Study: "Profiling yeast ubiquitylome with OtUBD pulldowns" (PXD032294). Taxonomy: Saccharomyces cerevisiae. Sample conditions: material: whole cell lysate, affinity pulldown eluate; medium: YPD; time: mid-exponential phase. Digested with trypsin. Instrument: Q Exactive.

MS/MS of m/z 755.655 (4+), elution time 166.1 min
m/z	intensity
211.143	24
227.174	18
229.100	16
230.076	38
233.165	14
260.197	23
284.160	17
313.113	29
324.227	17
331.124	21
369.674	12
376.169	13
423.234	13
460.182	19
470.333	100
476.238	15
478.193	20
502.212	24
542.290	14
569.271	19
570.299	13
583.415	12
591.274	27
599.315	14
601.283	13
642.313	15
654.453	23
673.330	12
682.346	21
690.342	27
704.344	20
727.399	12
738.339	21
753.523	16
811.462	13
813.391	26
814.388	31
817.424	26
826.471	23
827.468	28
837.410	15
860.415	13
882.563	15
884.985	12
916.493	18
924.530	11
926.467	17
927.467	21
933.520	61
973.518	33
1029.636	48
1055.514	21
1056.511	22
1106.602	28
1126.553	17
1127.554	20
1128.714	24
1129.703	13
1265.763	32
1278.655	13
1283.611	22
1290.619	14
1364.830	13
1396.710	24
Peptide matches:
#1 DNTFIVSTLYPTSTDVHVFEVALPLIK (0.99)
Share of listed intensity explained: 46%; Backbone bonds with an ion: 16 of 26; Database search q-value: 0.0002; From protein: tRNA-aminoacylation cofactor ARC1 (ARC1, P46672); Position in protein: 53-79; Taxon: Saccharomyces cerevisiae; Residues the ladder does not order: D1-N2, S7-Y10, T12-D15, H17-V18, P24-L25, I26-K27
Fragment matches:
m/z 211.143: internal LP
m/z 227.174: internal LI
m/z 230.076: b2
m/z 260.197: y2
m/z 313.113: b3-H2O
m/z 324.227: internal LPL
m/z 331.124: b3
m/z 460.182: b4-H2O
m/z 470.333: y4
m/z 478.193: b4
m/z 502.212: internal PTSTD
m/z 583.415: y5
m/z 591.274: b5
m/z 601.283: internal PTSTDV
m/z 654.453: y6
m/z 690.342: b6
m/z 753.523: y7
m/z 860.415: b8-H2O
m/z 882.563: y8
m/z 884.985: y16++
m/z 933.520: y17++
m/z 1029.636: y9
m/z 1265.763: y11
m/z 1364.830: y12